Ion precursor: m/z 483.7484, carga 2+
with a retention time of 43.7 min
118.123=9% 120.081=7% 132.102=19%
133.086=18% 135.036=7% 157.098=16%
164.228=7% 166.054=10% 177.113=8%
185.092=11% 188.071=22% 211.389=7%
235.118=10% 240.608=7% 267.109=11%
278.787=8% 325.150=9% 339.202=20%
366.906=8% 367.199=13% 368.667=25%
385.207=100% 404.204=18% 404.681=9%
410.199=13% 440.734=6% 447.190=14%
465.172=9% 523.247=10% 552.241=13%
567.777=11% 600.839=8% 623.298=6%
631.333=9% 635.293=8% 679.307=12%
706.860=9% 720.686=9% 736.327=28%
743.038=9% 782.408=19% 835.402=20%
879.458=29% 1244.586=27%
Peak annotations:
y1	132.10
a2	157.10
b2	185.09
b7++	368.67
b6	679.31
b7	736.33
y7	782.41
b8	835.40
y8	879.46
Suggested sequence: SPVEHEGVL
Confidence: 0.98
Other possibilities: none found
PTMs: none
Explained intensity: 28%
Residues whose order the peaks leave open: V3-E6

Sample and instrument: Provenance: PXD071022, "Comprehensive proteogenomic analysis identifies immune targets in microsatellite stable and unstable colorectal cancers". The material is from Homo sapiens. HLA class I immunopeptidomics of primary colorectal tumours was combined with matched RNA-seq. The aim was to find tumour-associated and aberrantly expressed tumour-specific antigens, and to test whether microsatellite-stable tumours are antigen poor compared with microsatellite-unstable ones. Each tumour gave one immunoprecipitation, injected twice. Conditions of this sample: material: primary tumor tissue (rectum); clinical group: rectum adenocarcinoma; extract: HLA class I peptides (W6/32 immunoprecipitation). Enzyme: none (no digestion step). Instrument for these spectra: Orbitrap Ascend.